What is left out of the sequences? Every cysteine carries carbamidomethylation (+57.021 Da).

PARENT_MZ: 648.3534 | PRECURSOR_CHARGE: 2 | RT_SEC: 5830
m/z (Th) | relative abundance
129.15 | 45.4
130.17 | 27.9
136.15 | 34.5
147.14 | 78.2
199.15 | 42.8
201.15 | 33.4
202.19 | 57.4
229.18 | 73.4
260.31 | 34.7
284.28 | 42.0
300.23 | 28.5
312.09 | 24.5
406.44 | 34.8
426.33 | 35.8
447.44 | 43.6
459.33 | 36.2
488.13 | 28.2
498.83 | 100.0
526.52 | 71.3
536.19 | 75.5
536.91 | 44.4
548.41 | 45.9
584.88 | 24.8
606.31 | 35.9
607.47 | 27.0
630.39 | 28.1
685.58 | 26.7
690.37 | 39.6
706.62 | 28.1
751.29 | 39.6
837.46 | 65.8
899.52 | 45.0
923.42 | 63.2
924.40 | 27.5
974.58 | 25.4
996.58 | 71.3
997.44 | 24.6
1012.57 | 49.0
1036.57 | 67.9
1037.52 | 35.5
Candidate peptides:
#1 [-17.0265]-QLPHFTSELIK [firm]
Mods: cyclisation to pyroglutamate on the N-terminus
Monoisotopic mass: 1294.6921 Da
Intensity explained: 33%
Protein: Activating signal cointegrator 1 complex subunit 3 (snrnp200, B0S754)
Protein positions: 1958-1968
Neutral mass: 1294.692 Da
Stretches of unproven order: Q1-P3, T6-E8
Explained peaks:
* 147.14 = y1
* 260.31 = y2
* 690.37 = y6
* 837.46 = y7
* 974.58 = y8
* 488.13 = y8^2
* 459.33 = b4
* 606.31 = b5
* 923.42 = b8
* 1036.57 = b9
* 129.15 = y1-H2O
* 924.40 = b8 isotope
* 1037.52 = b9 isotope

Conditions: The sample was sourced from Danio rerio. Sample conditions: material: extracellular vesicles. The protease here was trypsin. MS instrument: LTQ Orbitrap | fragmentation: HCD. Fragments were measured at unit resolution, so match them within 0.5 m/z.